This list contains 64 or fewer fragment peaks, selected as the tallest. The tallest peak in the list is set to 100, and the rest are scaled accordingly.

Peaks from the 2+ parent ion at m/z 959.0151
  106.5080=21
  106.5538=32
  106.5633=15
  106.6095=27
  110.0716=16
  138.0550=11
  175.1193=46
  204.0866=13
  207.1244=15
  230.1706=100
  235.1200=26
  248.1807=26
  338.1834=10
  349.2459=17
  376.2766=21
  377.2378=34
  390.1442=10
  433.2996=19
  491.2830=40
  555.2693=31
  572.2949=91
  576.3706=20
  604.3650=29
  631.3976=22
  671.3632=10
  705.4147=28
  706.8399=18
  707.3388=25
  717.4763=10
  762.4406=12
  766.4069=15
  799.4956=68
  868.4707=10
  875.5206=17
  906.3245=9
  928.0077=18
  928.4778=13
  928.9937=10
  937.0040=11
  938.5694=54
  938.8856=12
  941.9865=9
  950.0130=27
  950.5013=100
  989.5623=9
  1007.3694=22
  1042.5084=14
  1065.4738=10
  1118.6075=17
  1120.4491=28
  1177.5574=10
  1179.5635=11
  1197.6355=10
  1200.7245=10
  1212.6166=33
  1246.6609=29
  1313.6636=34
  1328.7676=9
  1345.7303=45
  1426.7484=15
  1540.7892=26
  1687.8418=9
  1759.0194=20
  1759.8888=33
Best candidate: [TMT6plex]-FNLTGLNEQVPHYR
Estimated confidence: 99%
Chemical formula: C84[13C]4H134N23[15N]O24
Calculated mass: 1916.0107 Da
Matched intensity: 57%
Bond coverage: 12 of 13
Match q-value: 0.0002
Measured neutral mass: 1916.016 Da
Residues the ladder does not order: P11-H12
Annotated peaks:
230.1706: intact tag
950.5013: parent-NH3 2+
572.2949: y4
175.1193: y1
1345.7303: b10
491.2830: b2
377.2378: b1
1313.6636: y11
1212.6166: y10
555.2693: y4-NH3
1246.6609: b9
604.3650: b3
705.4147: b4
950.0130: parent-H2O 2+
1540.7892: y13
235.1200: internal PH
576.3706: a3
875.5206: b6
1118.6075: b8
349.2459: a1
110.0716: imm H
207.1244: internal PH-CO
1426.7484: y12
1042.5084: y8
762.4406: b5
671.3632: y5
338.1834: y2
989.5623: b7

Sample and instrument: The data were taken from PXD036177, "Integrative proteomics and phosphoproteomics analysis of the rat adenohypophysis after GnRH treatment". The sample originates from Rattus norvegicus. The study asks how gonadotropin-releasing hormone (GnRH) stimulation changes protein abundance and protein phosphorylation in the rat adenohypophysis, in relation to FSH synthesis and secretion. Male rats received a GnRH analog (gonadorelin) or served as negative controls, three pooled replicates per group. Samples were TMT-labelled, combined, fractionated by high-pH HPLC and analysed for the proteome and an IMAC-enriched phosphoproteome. Recorded for this sample: material: adenohypophysis; multiplexed conditions: negative control and GnRH (gonadorelin) treated. Peptides were produced with trypsin as the protease. MS/MS on Q Exactive HF, fragmentation by HCD.